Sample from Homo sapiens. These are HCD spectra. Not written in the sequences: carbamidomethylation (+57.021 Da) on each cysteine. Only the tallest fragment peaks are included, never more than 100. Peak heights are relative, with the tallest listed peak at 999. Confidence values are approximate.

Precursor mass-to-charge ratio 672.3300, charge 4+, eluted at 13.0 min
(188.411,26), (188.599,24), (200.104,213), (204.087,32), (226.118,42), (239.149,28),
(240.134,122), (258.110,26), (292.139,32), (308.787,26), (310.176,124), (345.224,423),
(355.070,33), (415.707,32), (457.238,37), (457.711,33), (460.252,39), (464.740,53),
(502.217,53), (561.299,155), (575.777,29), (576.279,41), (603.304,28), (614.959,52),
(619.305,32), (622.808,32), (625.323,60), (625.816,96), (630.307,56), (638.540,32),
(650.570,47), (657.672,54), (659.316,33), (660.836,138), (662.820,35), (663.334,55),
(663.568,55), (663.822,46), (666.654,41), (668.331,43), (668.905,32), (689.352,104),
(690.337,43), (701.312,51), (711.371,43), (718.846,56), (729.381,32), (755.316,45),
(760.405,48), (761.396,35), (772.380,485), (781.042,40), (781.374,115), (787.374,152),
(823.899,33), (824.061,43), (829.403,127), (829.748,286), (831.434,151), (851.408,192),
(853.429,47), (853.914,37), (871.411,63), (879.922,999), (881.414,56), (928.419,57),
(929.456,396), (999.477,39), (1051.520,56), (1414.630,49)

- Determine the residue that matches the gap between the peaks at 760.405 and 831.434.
  The spacing of 71.029 matches alanine (A), whose residue mass is 71.037.

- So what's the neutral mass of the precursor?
  2685.291 Da. Working: subtract the proton mass 1.00728 from the m/z, then multiply by 4.

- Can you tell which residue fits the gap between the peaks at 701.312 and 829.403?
  The spacing comes out at 128.091. That corresponds to lysine (K), residue mass 128.095.

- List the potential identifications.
  AQKEEDKVGGTPSREQDAAQTDGLR
How sure: very high, 99%

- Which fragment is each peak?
  879.922 y17^2+, 772.380 y14^2+, 345.224 y3, 929.456 y18^2+, 829.748 y23^3+, 200.104 b2, 851.408 y16^2+, 561.299 y5, 831.434 y8, 829.403 b7, 781.374 b22^3+, 689.352 y6, 871.411 y17-17^2+, 464.740 b8^2+, 502.217 internal KEED, 701.312 b6, 760.405 y7, 666.654 b19^3+, 460.252 y4, 999.477 b19^2+, 457.238 b4, 619.305 b17^3+, 258.110 internal EQ

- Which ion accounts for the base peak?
  The signal at m/z 879.922 corresponds to y17^2+, namely the last 17 residues (GGTPSREQDAAQTDGLR), charge 2+.

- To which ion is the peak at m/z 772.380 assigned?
  That peak, m/z 772.380, is y14^2+: the last 14 residues (PSREQDAAQTDGLR), charge 2+.